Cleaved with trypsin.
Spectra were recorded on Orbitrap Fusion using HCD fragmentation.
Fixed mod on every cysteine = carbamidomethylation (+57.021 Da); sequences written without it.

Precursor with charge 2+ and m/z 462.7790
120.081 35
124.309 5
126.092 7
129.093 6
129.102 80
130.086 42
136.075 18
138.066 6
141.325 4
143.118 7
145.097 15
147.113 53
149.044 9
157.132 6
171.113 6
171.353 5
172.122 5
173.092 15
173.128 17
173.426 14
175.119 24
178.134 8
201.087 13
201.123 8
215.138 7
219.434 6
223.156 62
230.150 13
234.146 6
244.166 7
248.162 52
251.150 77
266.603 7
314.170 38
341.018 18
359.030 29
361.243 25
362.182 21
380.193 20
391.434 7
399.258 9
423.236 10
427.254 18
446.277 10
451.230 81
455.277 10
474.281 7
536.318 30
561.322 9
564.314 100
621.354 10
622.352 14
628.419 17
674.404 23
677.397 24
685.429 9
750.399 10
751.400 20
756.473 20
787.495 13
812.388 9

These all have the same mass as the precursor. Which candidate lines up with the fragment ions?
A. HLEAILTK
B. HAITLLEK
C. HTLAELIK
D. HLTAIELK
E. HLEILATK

Answer: A (HLEAILTK).

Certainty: 99%
Peaks accounted for: y1-H2O 129.102; y1-NH3 130.086; y1 147.113; EA-CO internal 173.092; EA internal 201.087; LT internal 215.138; a2 223.156; y2-H2O 230.150; y2 248.162; b2 251.150; LEA internal 314.170; y3 361.243; b3-H2O 362.182; b3 380.193; AILT internal 399.258; a4 423.236; LEAI internal 427.254; b4 451.230; a5 536.318; b5 564.314; y6 674.404; b6 677.397; y7 787.495